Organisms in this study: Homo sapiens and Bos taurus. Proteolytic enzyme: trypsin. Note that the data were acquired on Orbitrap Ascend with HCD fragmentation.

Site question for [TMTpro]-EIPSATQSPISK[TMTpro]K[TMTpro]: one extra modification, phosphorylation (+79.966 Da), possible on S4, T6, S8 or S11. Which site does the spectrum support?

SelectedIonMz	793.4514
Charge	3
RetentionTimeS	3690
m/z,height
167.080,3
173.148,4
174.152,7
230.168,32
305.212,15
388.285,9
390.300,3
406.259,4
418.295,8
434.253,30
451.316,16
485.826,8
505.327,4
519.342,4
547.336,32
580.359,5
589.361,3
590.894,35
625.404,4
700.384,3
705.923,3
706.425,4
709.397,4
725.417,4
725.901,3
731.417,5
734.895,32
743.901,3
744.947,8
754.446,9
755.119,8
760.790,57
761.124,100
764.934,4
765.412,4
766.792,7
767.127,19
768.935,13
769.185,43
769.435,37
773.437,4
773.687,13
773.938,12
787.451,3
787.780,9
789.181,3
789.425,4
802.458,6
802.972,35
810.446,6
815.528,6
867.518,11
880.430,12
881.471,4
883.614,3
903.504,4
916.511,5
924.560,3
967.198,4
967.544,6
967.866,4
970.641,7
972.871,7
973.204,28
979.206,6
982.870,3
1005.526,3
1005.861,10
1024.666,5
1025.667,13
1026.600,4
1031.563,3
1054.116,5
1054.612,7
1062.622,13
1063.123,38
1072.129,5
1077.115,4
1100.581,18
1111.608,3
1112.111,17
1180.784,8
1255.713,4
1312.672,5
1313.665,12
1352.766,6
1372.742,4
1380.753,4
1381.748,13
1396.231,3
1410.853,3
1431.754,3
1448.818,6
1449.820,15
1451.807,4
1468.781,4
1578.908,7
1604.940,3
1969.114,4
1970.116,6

The residue carrying it is S8: [TMTpro]-EIPSATQS[Phospho]PISK[TMTpro]K[TMTpro]. For b6 at 903.504 and b7 at 1031.563, S8 gives a match and placement on T6 gives none. Fits S8, not S11: y3^2+ at 485.826, y5^2+ at 590.894 and y5 at 1180.784. For b4 at 731.417, b5 at 802.458 and b6 at 903.504, S8 gives a match and placement on S4 gives none.

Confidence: almost certain, 99%
Ion assignments: parent-H3PO4^3+ isotope (761.124) | parent-H3PO4^3+ (760.790) | y5^2+ (590.894) | b2 (547.336) | b1 (434.253) | b8-H3PO4 (1100.581) | y1 (451.316) | tag ion (305.212) | y11-H3PO4^2+ (867.518) | parent-NH3^3+ (787.780) | y3^2+ (485.826) | y5 (1180.784) | y3 (970.641) | b5 (802.458) | b4 (731.417) | y11^2+ (916.511) | a1 (406.259) | a2 (519.342) | y6-H3PO4^2+ (625.404) | b6 (903.504) | parent-H2O^3+ (787.451) | b7 (1031.563) | y2 (883.614)